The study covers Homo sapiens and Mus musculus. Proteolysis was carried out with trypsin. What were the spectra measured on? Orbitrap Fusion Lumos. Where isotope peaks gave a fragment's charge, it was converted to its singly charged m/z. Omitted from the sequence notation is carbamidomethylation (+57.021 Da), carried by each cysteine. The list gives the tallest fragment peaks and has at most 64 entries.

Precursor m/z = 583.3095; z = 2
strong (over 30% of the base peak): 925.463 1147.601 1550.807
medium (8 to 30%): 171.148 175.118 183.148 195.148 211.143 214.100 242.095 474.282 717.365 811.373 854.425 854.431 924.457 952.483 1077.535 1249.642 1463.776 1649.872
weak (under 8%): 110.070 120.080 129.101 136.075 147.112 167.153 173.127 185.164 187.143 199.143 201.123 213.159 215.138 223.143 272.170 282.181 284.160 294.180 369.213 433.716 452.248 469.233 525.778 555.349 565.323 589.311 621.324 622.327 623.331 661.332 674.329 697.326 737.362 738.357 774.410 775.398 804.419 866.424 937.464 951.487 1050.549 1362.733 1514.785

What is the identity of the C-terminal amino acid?
Arginine, written R.

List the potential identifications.
PITHQDWLR
Confidence: 99%

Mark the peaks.
175.12: y1, 474.28: y3, 589.31: y4, 717.37: y5, 854.43: y6, 211.14: b2, 937.46: y7-H2O, 469.23: y7-H2O++, 1050.55: y8-H2O, 525.78: y8-H2O++, 294.18: b3-H2O, 674.33: b6-H2O, 183.15: a2, 110.07: imm(H)

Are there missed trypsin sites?
Missed cleavages: none.

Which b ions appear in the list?
b2.

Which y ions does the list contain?
y1, y3, y4, y5 and y6.

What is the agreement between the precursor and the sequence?
The computed m/z is 583.3093; the error is therefore +0.4 ppm.